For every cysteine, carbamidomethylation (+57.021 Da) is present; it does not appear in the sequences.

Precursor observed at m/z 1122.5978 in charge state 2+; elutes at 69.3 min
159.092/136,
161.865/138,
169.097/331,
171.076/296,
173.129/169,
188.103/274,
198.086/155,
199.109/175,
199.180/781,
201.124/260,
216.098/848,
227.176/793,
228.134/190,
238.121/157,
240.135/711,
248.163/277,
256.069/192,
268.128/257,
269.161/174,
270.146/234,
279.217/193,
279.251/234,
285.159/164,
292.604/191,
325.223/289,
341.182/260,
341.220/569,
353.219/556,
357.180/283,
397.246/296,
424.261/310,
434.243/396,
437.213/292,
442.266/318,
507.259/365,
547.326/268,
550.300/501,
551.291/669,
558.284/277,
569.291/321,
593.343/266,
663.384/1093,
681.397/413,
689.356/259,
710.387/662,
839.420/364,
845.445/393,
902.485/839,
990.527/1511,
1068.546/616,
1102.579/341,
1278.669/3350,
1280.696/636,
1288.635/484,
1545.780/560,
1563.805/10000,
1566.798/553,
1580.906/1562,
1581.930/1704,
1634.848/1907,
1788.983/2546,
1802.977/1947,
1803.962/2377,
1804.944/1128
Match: LINTPAAPSTPLTQEYLWTK
Match confidence: confident
Calculated monoisotopic mass: 2243.1838 Da; Cleavages seen: 12 of 19; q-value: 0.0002; From protein: Pyruvate decarboxylase (PDC11, P83779); Residues: 357-376; Species: Candida albicans; Measured neutral mass: 2243.181 Da; Residues the ladder does not order: P5-A6, P8-T10, P11-L12, T13-Q14, T19-K20
Peak labels:
ion	m/z
y13	1563.805
y10	1278.669
y14	1634.848
b7-18	663.384
NT internal	216.098
b2	227.176
a2	199.180
PAA internal	240.135
y5	710.387
y8	1068.546
b3	341.220
y13-18	1545.780
b7	681.397
y3	434.243
y6	839.420
PA internal	169.097
PLTQE internal	569.291
b4	442.266
b4-18	424.261
APST internal	357.180
y2	248.163
NT-28 internal	188.103
y4	547.326
TPAA internal	341.182
TPA internal	270.146
IN internal	228.134
TP internal	199.109
NT-18 internal	198.086
W immonium	159.092

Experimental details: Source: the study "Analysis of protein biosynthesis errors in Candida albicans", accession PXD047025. Organism: Candida albicans. The proteins underwent trypsin digestion. Mass spectrometer used: Q Exactive.